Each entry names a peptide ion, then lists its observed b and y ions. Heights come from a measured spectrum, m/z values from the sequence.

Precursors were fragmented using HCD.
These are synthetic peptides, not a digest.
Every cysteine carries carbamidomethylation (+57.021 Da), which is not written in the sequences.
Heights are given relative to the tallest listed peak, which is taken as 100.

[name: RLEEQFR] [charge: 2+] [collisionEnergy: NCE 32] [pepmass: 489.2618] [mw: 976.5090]
#m/z|norm. int.|annotation
175.12|100|y1
264.64|2|b4²⁺
270.19|13|b2
322.19|10|y2
328.67|4|b5²⁺
399.24|42|b3
450.25|46|y3
528.28|63|b4
579.29|39|y4
656.34|65|b5
708.33|42|y5
803.40|36|b6
821.42|70|y6
END

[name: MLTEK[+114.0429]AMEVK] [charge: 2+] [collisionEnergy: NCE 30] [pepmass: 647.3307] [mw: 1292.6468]
#m/z|norm. int.|annotation
147.11|31|y1
245.13|34|b2
246.18|24|y2
346.18|12|b3
375.22|10|y3
474.74|6|y7²⁺
506.26|11|y4
525.27|38|y8²⁺
577.30|30|y5
581.81|16|y9²⁺
717.36|6|b5
788.40|7|b6
819.44|29|y6
919.44|4|b7
948.48|28|y7
1048.48|6|b8
1049.53|100|y8
1162.61|15|y9
END

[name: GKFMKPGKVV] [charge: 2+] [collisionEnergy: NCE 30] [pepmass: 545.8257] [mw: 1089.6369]
#m/z|norm. int.|annotation
118.09|7|y1
186.12|71|b2
217.15|24|y2
333.19|27|b3
437.75|26|b8²⁺
453.27|11|y8²⁺
464.23|20|b4
487.29|100|b9²⁺
499.32|47|y5
592.33|25|b5
627.42|29|y6
689.38|8|b6
758.46|37|y7
874.50|18|b8
905.53|89|y8
END

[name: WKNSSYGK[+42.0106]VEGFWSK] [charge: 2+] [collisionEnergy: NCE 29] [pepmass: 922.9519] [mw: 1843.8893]
#m/z|norm. int.|annotation
147.11|18|y1
234.14|47|y2
315.18|50|b2
412.19|5|b7²⁺
420.22|51|y3
429.22|27|b3
516.26|8|b4
567.29|19|y4
603.29|5|b5
624.31|63|y5
753.36|46|y6
766.35|7|b6
829.91|69|y14²⁺
852.43|56|y7
993.48|7|b8
1022.53|16|y8
1079.55|66|y9
1092.55|14|b9
1221.59|7|b10
1242.62|41|y10
1278.61|5|b11
1329.65|42|y11
1416.68|52|y12
1425.68|16|b12
1530.72|100|y13
1611.76|5|b13
END

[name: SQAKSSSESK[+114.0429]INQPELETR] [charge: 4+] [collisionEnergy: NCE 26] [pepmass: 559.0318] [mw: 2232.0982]
#m/z|norm. int.|annotation
175.12|3|y1
216.10|24|b2
276.17|14|y2
287.14|5|b3
372.70|57|y6²⁺
403.19|6|b8²⁺
405.21|20|y3
415.23|3|b4
454.56|11|b12³⁺
493.75|2|y8²⁺
497.25|16|b13³⁺
502.26|4|b5
518.29|45|y4
567.77|6|b10²⁺
610.31|5|b16³⁺
624.31|10|b11²⁺
647.34|19|y5
671.36|7|y10²⁺
673.34|19|y17³⁺
676.33|6|b7
681.34|16|b12²⁺
714.88|14|y11²⁺
744.39|100|y6
745.37|65|b13²⁺
779.40|3|y12²⁺
805.37|10|b8
858.41|6|b15²⁺
872.45|4|y7
892.40|5|b9
986.49|4|y8
END

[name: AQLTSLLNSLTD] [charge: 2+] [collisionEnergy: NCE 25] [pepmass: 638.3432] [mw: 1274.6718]
#m/z|norm. int.|annotation
134.04|11|y1
200.10|57|b2
235.09|100|y2
313.19|26|b3
348.18|11|y3
414.23|13|b4
435.21|11|y4
501.27|11|b5
549.25|14|y5
614.35|12|b6
662.34|17|y6
727.43|14|b7
928.51|25|b9
1041.59|14|b10
END

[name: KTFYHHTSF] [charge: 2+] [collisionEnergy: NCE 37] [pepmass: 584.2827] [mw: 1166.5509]
#m/z|norm. int.|annotation
166.09|51|y1
230.15|17|b2
253.12|40|y2
407.70|20|b6²⁺
458.23|9|b7²⁺
491.22|100|y4
628.28|51|y5
677.34|60|b5
791.35|26|y6
814.40|23|b6
938.42|20|y7
1039.46|34|y8
END

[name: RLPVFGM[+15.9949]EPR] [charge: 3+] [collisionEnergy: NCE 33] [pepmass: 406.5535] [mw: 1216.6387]
#m/z|norm. int.|annotation
175.12|18|y1
270.19|100|b2
272.17|64|y2
274.63|1|y4²⁺
367.25|6|b3
376.67|2|y6²⁺
401.21|13|y3
466.31|97|b4
548.25|10|y4
605.27|41|y5
613.38|5|b5
670.40|10|b6
752.34|14|y6
END

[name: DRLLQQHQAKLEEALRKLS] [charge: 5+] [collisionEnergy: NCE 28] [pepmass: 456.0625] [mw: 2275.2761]
#m/z|norm. int.|annotation
106.05|22|y1
110.07|11|Imm-H
272.14|22|b2
313.68|11|b5²⁺
344.23|11|y6²⁺
353.54|11|y9³⁺
385.22|78|b3
408.75|11|y7²⁺
446.24|22|b7²⁺
462.61|11|y12³⁺
473.27|44|y8²⁺
498.30|78|b4
508.29|100|y13³⁺
510.27|33|b8²⁺
529.81|44|y9²⁺
545.79|33|b9²⁺
550.98|22|y14³⁺
609.84|22|b10²⁺
626.36|22|b5
754.42|11|b6
END

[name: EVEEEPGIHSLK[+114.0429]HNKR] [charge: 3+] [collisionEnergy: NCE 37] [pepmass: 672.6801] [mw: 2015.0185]
#m/z|norm. int.|annotation
175.12|21|y1
229.12|13|b2
303.21|4|y2
358.16|3|b3
417.26|8|y3
498.79|5|y7²⁺
554.32|22|y4
567.32|48|y8²⁺
623.86|9|y9²⁺
652.37|18|y10²⁺
700.90|100|y11²⁺
765.42|4|y12²⁺
796.45|21|y5
829.94|4|y13²⁺
894.46|14|y14²⁺
909.54|18|y6
996.57|57|y7
1133.63|27|y8
1303.73|3|y10
1400.79|6|y11
END

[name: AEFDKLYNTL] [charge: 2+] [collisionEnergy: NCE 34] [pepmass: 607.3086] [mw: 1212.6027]
#m/z|norm. int.|annotation
132.10|28|y1
201.09|100|b2
233.15|46|y2
347.19|3|y3
348.16|5|b3
463.18|11|b4
510.26|3|y4
591.28|9|b5
704.36|29|b6
751.43|9|y6
866.46|14|y7
867.42|20|b7
981.47|14|b8
1013.53|25|y8
1082.52|3|b9
END

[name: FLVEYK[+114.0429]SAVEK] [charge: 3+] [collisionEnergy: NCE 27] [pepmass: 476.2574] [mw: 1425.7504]
#m/z|norm. int.|annotation
147.11|18|y1
261.16|81|b2
276.16|25|y2
360.23|11|b3
375.22|21|y3
388.22|14|y6²⁺
446.26|22|y4
469.75|63|y7²⁺
489.27|13|b4
533.29|100|y5
583.81|96|y9²⁺
640.35|20|y10²⁺
652.33|5|b5
775.43|23|y6
938.49|60|y7
1052.54|5|b8
1067.54|30|y8
END